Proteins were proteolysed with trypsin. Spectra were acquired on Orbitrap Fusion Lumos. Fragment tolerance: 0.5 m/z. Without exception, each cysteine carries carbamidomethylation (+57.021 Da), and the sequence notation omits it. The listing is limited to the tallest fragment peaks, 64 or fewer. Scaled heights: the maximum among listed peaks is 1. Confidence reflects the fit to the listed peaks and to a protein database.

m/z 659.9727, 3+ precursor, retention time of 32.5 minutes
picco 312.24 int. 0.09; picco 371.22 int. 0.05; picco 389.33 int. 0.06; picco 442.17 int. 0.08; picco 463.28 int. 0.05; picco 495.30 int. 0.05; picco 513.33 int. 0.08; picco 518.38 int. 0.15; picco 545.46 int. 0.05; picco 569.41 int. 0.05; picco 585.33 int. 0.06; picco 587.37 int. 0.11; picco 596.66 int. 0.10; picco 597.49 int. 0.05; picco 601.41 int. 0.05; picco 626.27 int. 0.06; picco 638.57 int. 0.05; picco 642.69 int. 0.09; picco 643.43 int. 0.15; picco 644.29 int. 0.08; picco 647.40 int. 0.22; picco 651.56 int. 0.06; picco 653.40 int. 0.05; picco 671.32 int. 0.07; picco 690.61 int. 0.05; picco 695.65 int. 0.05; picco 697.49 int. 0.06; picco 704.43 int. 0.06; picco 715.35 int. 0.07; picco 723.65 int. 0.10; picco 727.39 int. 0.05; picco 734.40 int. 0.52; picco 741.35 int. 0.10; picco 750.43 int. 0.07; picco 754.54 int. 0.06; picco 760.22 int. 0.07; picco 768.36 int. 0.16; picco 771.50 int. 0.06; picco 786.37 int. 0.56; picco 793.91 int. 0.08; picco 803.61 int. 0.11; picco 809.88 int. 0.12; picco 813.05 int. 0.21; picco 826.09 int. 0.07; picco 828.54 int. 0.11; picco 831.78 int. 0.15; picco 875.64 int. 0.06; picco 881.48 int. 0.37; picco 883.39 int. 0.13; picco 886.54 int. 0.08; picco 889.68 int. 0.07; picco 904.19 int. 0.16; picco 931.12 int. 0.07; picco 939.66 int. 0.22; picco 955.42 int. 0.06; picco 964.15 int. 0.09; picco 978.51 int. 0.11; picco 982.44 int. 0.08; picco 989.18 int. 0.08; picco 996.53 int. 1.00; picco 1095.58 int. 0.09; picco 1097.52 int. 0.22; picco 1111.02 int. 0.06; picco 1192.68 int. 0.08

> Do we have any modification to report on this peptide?
None to report.

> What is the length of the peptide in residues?
Residues: 19.

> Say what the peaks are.
389.33 y3, 518.38 y4, 647.40 y5, 734.40 y6, 881.48 y7, 996.53 y8, 1095.58 y9, 1192.68 y10, 596.66 y10++, 513.33 b6, 671.32 b8, 786.37 b9, 883.39 b10, 442.17 b10++, 982.44 b11, 1097.52 b12, 371.22 y3-H2O, 978.51 y8-H2O, 495.30 b6-H2O, 768.36 b9-H2O

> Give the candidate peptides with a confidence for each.
AAGPSESADPVDFSEETLR
Chance of being right: 99%
Close rivals: n/a